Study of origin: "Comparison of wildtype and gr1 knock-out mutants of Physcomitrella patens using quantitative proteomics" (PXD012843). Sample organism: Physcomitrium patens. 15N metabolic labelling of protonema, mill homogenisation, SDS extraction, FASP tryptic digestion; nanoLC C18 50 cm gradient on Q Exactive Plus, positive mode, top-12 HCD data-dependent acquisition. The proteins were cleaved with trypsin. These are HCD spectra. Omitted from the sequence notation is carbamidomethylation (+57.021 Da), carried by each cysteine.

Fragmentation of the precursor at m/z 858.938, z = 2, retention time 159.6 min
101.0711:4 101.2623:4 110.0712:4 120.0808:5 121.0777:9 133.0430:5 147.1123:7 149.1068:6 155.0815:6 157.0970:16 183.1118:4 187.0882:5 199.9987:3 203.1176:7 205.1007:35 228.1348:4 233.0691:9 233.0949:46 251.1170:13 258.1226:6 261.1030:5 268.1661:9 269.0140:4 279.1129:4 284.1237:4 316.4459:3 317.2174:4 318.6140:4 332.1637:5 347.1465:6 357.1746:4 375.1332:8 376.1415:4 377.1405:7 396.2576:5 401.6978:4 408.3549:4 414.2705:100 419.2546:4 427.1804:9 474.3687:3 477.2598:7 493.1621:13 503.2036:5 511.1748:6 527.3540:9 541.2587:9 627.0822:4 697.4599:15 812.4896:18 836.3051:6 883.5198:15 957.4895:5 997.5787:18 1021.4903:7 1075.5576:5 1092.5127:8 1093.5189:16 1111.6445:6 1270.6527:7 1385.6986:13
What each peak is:
147.1123,y1 +K
317.2174,y3 +GI
414.2705,y4 +P
527.3540,y5 +L
697.4599,y7 +GI
812.4896,y8 +N(+0.98)
883.5198,y9 +A
1385.6986,y13
233.0949,b2 +TM
332.1637,b3 +V
396.2576,y4-H2O
205.1007,a2
155.0815,int. PG
228.1348,int. LN
268.1661,int. LPG
357.1746,int. AN(+0.98)GI
375.1332,int. VDC
133.0430,imm. C(cam)
Proposed sequence: TMVDCLNAN(+0.98)GILPGIK
ID confidence: low
Next best: TMVDCLNAN(+0.98)GIIPGIK, low
The sequence fits with Ile and with Leu.
Observed mass: 1715.861 Da